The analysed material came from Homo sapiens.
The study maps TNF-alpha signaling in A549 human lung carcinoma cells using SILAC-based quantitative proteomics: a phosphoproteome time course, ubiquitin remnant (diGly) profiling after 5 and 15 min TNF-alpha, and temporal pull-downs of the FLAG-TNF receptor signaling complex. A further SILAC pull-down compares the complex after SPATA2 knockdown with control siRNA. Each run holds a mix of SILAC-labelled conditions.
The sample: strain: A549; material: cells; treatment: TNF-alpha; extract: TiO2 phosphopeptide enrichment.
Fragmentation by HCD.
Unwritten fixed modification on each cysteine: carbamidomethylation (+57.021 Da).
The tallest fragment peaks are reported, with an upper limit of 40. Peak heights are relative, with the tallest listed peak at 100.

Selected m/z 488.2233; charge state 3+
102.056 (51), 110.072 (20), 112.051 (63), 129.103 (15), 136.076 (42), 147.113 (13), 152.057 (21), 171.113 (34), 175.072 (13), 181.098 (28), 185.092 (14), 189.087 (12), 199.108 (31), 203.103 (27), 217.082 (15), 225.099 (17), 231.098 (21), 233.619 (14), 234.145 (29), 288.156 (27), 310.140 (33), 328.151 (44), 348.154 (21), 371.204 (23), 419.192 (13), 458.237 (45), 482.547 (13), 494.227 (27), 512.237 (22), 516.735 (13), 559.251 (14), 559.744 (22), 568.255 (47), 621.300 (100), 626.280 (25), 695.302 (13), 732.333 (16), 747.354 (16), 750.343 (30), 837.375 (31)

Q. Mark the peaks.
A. 147.113 -> y1 +K; 234.145 -> y2 +S; 371.204 -> y3 +H; 458.237 -> y4 +S; 621.300 -> y5 +Y; 750.343 -> y6 +E; 837.375 -> y7 +S; 419.192 -> y7^2; 568.255 -> y10^2 +PSN; 199.108 -> b2 +PT; 328.151 -> b3 +E; 512.237 -> b5 +PS; 626.280 -> b6 +N; 129.103 -> y1-18; 732.333 -> y6-18; 559.251 -> y10-18^2; 559.744 -> y10-17^2; 181.098 -> b2-18; 310.140 -> b3-18; 494.227 -> b5-18; 695.302 -> b7-18; 171.113 -> a2; 482.547 -> precursor-17^3; 185.092 -> internal PS; 189.087 -> internal SE-28; 203.103 -> internal TE-28; 217.082 -> internal SE; 225.099 -> internal SH; 231.098 -> internal TE; 102.056 -> immonium E; 110.072 -> immonium H; 136.076 -> immonium Y

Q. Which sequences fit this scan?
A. PTEPSNSEYSHSK
Conf.: 0.99